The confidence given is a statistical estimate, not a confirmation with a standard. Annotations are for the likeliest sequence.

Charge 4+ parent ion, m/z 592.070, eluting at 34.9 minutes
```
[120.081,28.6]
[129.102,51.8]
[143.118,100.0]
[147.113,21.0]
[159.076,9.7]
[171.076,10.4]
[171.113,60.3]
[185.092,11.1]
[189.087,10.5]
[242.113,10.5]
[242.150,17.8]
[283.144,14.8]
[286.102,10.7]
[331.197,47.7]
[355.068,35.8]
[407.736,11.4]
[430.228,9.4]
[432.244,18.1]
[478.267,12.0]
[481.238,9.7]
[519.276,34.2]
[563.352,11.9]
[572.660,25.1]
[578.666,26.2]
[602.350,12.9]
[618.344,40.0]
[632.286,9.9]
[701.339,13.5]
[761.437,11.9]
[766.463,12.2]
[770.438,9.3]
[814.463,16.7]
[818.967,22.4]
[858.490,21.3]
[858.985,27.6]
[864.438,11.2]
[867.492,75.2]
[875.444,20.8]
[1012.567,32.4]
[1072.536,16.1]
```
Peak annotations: 147.113: y1 +K | 331.197: y3 +PS | 432.244: y4 +T | 519.276: y5 +S | 618.344: y6 +V | 814.463: y8 +PV | 407.736: y8++ | 1012.567: y10 +PT | 770.438: y15++ | 818.967: y16++ +P | 867.492: y17++ +P | 578.666: y17+++ | 171.113: b2 +GI | 242.150: b3 +A | 430.228: b5 +ST | 632.286: b7 +SD | 129.102: y1-H2O | 761.437: y15-H2O++ | 858.490: y17-H2O++ | 858.985: y17-NH3++ | 143.118: a2 | 159.076: int AS | 171.076: int ST-H2O | 185.092: int PS | 189.087: int ST | 481.238: int PPTAN
Proposed sequence: GIASTSDPPTANIKPTPVVSTPSK
Conf.: 99%
Modifications: none
Theoretical neutral mass: 2364.2537 Da
Intensity explained: 75%
Backbone bonds with an ion: 13 of 23
Measured neutral mass: 2364.251 Da
Order taken from the database: G1-I2, S4-T5, S6-D7, T10-K14, P15-T16, P17-V18, P22-S23

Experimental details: The sample is from Homo sapiens. Peptides were generated by digestion with trypsin. Fragmentation = HCD.